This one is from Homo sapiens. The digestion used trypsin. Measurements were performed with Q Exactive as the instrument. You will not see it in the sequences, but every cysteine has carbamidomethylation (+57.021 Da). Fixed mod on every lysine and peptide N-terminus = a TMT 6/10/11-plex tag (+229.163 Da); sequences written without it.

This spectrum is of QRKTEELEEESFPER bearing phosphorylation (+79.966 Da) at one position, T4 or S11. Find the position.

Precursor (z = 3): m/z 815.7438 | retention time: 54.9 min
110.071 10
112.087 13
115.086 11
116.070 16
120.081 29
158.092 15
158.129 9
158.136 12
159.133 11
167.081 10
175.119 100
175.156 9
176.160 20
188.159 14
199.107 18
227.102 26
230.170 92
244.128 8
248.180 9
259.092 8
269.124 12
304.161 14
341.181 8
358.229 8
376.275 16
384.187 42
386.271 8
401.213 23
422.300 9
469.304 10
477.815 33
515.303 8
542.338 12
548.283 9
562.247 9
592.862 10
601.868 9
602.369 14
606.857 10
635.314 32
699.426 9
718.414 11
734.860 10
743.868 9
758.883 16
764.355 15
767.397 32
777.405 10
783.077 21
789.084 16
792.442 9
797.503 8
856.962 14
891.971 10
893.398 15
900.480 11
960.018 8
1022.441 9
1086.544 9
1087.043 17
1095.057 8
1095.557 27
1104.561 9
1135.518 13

The position is T4, as in QRKT(+79.97)EELEEESFPER. Take y(5) at 635.314, y(6) at 764.355 and y(7) at 893.398: this evidence fits T4 and not S11.

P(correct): 0.99
What each peak is:
175.119	y(1)
230.170	cleaved tag
384.187	y(3)-NH3
477.815	b(4)-H3PO4++
635.314	y(5)
120.081	Imm-F
227.102	int PE
401.213	y(3)
783.077	precursor-H3PO4+++
199.107	int PE-CO
764.355	y(6)
893.398	y(7)
158.092	y(1)-NH3
856.962	b(10)-H3PO4++
304.161	y(2)
112.087	Imm-R-NH3
1135.518	y(9)
542.338	b(5)-H3PO4++
900.480	b(11)-H3PO4++
606.857	b(6)-H3PO4++
1022.441	y(8)
792.442	b(9)-H3PO4++
548.283	y(4)
358.229	b(1)
259.092	int EE